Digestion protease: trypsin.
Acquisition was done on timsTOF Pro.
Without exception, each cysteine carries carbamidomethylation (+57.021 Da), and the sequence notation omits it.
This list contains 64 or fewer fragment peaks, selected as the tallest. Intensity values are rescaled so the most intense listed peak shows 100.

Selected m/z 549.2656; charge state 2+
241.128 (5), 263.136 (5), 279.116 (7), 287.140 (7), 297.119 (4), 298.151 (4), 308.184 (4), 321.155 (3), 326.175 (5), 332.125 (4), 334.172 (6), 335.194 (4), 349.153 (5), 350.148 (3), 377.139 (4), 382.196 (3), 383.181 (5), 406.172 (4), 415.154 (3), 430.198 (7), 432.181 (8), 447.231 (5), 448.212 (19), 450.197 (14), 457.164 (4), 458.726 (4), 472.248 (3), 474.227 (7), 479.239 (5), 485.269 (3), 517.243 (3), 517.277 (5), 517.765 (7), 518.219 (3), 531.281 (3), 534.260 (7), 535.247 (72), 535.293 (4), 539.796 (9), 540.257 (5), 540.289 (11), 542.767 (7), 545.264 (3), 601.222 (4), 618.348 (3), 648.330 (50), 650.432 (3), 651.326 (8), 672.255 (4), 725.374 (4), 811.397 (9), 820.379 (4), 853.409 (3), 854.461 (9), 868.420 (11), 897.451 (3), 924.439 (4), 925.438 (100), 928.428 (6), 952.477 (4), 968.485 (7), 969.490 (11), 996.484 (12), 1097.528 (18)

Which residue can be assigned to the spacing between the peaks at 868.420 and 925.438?
That is a gap of 57.018, so it matches glycine (G) (residue mass 57.021).

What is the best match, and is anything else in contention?
TAGGYISN[Deamidated]ASR
Assignment confidence: 85%
Runners-up: none close

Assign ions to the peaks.
448.212,y4
535.247,y5
648.330,y6
811.397,y7
868.420,y8
925.438,y9
996.484,y10
287.140,b4
450.197,b5
430.198,y4-H2O
517.243,y5-H2O
518.219,y5-NH3
432.181,b5-H2O
545.264,b6-H2O
540.257,parent-H2O(2+)
1097.528,parent
349.153,AGGY internal

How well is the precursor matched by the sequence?
Calculated m/z: 549.2647; error: +1.6 ppm.

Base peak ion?
For m/z 925.438, the assignment is y9: the last 9 residues (GGYISNASR), charge 1+.